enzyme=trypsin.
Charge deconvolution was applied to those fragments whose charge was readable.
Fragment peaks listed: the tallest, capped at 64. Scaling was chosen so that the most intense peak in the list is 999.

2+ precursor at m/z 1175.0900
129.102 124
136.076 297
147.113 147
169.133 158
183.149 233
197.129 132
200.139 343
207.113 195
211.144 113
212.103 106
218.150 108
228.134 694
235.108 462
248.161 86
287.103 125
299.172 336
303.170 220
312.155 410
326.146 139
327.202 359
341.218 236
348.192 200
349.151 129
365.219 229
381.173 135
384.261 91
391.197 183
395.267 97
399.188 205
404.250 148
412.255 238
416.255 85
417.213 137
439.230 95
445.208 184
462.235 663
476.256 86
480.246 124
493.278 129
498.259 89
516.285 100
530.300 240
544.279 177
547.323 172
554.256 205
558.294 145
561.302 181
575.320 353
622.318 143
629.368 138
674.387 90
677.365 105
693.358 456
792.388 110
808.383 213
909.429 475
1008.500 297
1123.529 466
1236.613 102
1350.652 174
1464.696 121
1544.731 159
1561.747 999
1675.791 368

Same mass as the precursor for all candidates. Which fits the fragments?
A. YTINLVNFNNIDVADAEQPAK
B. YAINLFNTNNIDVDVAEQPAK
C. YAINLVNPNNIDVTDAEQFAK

C, sequence YAINLVNPNNIDVTDAEQFAK.

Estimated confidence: 99%
Ion assignments: 129.102 (y1-H2O), 136.076 (imm Y), 147.113 (y1), 200.139 (y2-H2O), 207.113 (a2), 212.103 (int(NP)), 218.150 (y2), 228.134 (int(IN)), 235.108 (b2), 299.172 (int(AIN)), 326.146 (int(NPN)), 327.202 (int(NLV)), 341.218 (int(INL)), 348.192 (b3), 365.219 (y3), 412.255 (int(AINL)), 439.230 (int(PNNI)), 445.208 (b4-NH3), 462.235 (b4), 493.278 (y4), 547.323 (a5), 554.256 (int(PNNID)), 558.294 (b5-NH3), 575.320 (b5), 622.318 (y5), 674.387 (b6), 693.358 (y6), 808.383 (y7), 909.429 (y8), 1008.500 (y9), 1123.529 (y10), 1236.613 (y11), 1350.652 (y12), 1464.696 (y13), 1544.731 (y14-NH3), 1561.747 (y14), 1675.791 (y15)